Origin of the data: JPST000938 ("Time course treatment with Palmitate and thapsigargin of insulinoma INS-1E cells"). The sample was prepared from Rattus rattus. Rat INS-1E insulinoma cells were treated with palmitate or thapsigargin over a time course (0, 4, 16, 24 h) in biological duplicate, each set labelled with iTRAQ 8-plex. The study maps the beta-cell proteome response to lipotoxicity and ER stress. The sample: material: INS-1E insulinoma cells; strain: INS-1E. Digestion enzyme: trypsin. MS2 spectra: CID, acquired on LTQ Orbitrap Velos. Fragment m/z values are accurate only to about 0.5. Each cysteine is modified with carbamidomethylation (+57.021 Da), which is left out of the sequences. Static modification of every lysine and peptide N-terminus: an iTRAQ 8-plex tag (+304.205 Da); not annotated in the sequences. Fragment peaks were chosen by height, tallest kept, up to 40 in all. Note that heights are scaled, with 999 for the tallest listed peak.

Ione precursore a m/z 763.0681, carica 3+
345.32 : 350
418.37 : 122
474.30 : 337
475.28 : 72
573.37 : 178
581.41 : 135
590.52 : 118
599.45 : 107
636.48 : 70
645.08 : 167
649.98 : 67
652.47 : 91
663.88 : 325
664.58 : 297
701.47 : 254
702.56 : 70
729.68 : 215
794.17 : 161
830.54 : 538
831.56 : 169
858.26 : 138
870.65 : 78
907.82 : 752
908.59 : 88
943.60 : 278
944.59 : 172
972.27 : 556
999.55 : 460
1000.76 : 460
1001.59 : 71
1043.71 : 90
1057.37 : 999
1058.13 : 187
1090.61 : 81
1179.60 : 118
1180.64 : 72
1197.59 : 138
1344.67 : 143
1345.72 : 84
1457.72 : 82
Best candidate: LYAW(diox)EPTFLEQVEGIR
Probability: 0.90
Also possible: n/a
Mods: dioxidation on W4; Elemental formula: C99[13C]7H159N24[15N]O31; Share of listed intensity explained: 89%; Cleavages seen: 14 of 15; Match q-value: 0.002; Protein: ATP-binding cassette sub-family C member 3 (Abcc3, O88563); Residues: 501-516; Precursor neutral mass: 2286.182 Da; Order not fixed by the main ion series: P6-T7
Annotation: 345.32 (y3), 418.37 (b1), 474.30 (y4), 475.28 (y4 M+1), 573.37 (y5), 581.41 (b2), 599.45 (b7²⁺), 645.08 (y11²⁺), 652.47 (b3), 663.88 (b8-H2O²⁺), 701.47 (y6), 702.56 (y6 M+1), 729.68 (b9²⁺), 794.17 (b10²⁺), 830.54 (y7), 831.56 (y7 M+1), 858.26 (b11²⁺), 870.65 (b4), 907.82 (b12²⁺), 943.60 (y8), 944.59 (y8 M+1), 972.27 (b13²⁺), 999.55 (b5), 1000.76 (b14²⁺), 1057.37 (b15²⁺), 1090.61 (y9), 1179.60 (b7-H2O), 1180.64 (b7-H2O M+1), 1197.59 (b7), 1344.67 (b8), 1345.72 (b8 M+1), 1457.72 (b9)